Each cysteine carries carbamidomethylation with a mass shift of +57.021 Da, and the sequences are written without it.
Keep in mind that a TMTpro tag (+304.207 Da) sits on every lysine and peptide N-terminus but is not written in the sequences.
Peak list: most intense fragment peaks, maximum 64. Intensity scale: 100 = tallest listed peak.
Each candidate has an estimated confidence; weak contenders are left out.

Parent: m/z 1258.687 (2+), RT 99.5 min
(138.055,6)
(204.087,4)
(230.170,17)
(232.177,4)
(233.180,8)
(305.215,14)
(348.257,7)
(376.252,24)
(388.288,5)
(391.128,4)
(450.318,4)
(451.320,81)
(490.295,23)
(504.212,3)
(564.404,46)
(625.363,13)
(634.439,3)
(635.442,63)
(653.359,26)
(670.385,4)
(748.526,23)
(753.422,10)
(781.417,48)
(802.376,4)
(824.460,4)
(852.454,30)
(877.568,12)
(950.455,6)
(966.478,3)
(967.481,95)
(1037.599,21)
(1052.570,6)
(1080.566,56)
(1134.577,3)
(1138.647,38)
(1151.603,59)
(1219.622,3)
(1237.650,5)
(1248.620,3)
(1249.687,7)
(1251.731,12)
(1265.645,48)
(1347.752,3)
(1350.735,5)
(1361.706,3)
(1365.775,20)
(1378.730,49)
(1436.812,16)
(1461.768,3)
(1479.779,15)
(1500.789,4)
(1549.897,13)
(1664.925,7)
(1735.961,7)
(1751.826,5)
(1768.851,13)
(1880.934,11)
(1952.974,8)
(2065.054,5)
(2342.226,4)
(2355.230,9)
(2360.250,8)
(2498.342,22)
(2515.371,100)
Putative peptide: ANYQADLANITCEIAIK (secure, 99%)
Monoisotopic mass: 2515.3602 Da
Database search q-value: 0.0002
Neutral mass: 2515.359 Da
Peak assignments: {"451.320": "y1", "564.404": "y2", "635.442": "y3", "748.526": "y4", "877.568": "y5", "1037.599": "y6", "1138.647": "y7", "1251.731": "y8", "1365.775": "y9", "1436.812": "y10", "1549.897": "y11", "1664.925": "y12", "1735.961": "y13", "376.252": "b1", "490.295": "b2", "653.359": "b3", "781.417": "b4", "852.454": "b5", "967.481": "b6", "1080.566": "b7", "1151.603": "b8", "1265.645": "b9", "1378.730": "b10", "1479.779": "b11", "1768.851": "b13", "1952.974": "b15", "1347.752": "y9-H2O", "824.460": "y12-NH3(2+)", "950.455": "b6-NH3", "1134.577": "b8-NH3", "1248.620": "b9-NH3", "1361.706": "b10-NH3", "1461.768": "b11-H2O", "1751.826": "b13-NH3", "348.257": "a1", "625.363": "a3", "753.422": "a4", "1052.570": "a7", "1237.650": "a9", "1350.735": "a10", "1249.687": "p-H2O(2+)", "391.128": "int TCE", "504.212": "int ITCE", "305.215": "intact tag"}

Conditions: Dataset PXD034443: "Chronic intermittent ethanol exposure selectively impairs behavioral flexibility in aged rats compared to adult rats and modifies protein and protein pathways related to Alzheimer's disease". Origin (species): Rattus norvegicus. Experimental condition: material: hippocampus; time: young adult (8 weeks old at start); tmt mix: ethanol gavage and water gavage rats; fraction: 3. Digest: trypsin. Mass spectrometer used: Q Exactive HF.